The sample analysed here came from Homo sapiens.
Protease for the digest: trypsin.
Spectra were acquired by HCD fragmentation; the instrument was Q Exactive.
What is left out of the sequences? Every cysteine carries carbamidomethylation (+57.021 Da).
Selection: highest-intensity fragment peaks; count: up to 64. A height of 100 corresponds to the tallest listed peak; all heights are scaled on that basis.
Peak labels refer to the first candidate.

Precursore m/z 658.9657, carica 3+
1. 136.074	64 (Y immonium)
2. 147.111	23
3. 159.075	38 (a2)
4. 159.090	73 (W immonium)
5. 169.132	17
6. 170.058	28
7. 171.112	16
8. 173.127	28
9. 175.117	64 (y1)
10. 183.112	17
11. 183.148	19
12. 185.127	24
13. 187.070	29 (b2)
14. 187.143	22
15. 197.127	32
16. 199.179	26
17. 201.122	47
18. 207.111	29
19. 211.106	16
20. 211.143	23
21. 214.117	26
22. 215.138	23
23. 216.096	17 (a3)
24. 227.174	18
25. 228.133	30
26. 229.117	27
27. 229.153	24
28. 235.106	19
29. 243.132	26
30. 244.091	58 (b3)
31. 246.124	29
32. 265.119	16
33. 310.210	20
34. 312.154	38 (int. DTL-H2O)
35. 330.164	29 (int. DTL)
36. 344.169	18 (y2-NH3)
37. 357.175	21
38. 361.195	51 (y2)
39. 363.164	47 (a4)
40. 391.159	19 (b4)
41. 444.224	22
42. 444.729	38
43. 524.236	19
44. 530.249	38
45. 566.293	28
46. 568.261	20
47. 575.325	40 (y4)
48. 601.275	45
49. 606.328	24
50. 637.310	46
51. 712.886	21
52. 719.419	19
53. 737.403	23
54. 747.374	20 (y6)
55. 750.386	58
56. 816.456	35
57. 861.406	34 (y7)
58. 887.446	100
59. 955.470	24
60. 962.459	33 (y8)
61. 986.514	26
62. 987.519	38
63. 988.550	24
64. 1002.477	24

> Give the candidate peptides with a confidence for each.
DAGFYWCLTNGDTLWR
Assignment confidence: very high

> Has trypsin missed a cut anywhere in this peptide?
The peptide contains none.